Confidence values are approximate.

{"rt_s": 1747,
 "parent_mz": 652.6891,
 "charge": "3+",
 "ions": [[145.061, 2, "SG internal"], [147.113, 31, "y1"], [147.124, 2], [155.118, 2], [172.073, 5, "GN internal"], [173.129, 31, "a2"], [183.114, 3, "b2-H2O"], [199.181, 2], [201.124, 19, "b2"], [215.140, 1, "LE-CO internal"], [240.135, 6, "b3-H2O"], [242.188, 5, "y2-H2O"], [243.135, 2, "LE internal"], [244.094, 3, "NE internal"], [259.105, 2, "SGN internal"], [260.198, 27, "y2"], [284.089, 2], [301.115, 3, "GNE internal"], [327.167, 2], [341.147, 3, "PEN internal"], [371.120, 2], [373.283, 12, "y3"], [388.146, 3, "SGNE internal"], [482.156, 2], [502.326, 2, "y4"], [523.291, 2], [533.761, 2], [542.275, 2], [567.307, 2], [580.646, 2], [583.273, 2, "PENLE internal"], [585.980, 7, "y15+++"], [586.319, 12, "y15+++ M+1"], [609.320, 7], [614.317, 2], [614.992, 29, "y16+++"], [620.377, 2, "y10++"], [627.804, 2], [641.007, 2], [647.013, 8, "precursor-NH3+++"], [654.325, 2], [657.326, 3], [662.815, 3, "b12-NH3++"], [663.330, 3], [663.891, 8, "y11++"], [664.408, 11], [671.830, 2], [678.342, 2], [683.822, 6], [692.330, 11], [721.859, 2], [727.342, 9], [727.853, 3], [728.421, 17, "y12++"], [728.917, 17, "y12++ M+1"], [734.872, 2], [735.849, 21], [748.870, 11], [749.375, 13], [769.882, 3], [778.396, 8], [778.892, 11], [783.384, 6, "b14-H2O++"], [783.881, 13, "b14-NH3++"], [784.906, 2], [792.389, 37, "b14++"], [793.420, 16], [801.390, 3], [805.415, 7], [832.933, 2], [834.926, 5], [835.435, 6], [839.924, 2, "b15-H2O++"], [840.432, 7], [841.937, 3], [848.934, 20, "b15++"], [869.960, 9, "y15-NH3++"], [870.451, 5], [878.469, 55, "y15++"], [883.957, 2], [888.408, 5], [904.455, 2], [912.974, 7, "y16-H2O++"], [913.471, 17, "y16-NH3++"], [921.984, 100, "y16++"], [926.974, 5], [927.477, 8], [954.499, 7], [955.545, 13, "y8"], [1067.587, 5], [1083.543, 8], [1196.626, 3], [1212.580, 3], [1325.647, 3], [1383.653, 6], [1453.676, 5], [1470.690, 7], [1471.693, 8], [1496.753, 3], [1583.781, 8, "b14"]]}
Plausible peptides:
* LSGNEESKRPENLEILK, probability 0.99
Modifications: none
Molecular formula: C83H142N24O30
Theoretical neutral mass: 1955.0324 Da
Mass error: +6.7 ppm
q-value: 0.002
Protein: PH domain-containing protein DDB_G0275795 (DDB_G0275795, Q1ZXL0)
Precursor neutral mass: 1955.045 Da
Residues the ladder does not order: G3-E5, K8-R9, P10-L13

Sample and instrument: This one is from Dictyostelium discoideum. The peptides come from proteins digested with trypsin. Acquired on Q Exactive with HCD.